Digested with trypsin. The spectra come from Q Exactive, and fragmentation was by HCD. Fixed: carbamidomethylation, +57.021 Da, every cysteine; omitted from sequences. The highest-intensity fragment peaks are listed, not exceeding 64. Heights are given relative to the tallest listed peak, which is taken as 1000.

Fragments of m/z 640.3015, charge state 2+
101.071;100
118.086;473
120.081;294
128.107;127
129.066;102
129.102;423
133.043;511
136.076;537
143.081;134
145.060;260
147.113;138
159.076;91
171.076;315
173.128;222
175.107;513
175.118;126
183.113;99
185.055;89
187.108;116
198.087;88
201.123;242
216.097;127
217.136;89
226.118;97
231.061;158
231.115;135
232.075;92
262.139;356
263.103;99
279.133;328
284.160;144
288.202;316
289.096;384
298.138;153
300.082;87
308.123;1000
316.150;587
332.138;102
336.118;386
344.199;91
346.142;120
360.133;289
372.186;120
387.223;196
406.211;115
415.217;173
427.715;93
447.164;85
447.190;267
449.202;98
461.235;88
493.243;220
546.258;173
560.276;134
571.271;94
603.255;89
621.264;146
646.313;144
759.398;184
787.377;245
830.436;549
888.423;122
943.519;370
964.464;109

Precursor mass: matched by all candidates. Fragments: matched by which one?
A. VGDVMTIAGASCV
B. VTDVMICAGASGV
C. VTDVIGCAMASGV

VTDVMICAGASGV (B). Tally of matched b and y ions: 1 for A, 10 for B and 7 for C.

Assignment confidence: probable
Peak identities: y1 (118.09) | y2 (175.11) | y3 (262.14) | y6 (461.24) | y7 (621.26) | y10 (964.46) | b2 (201.12) | b3 (316.15) | b4 (415.22) | b5 (546.26) | y5-H2O (372.19) | y7-H2O (603.26) | b2-H2O (183.11) | b3-H2O (298.14) | a2 (173.13) | a4 (387.22) | internal-GAS-H2O (198.09) | internal-GAS (216.10) | internal-CAG (289.10) | internal-VMI (344.20) | internal-DVM (346.14) | internal-CAGA (360.13) | internal-TDVM (447.19) | imm(C(cam)) (133.04)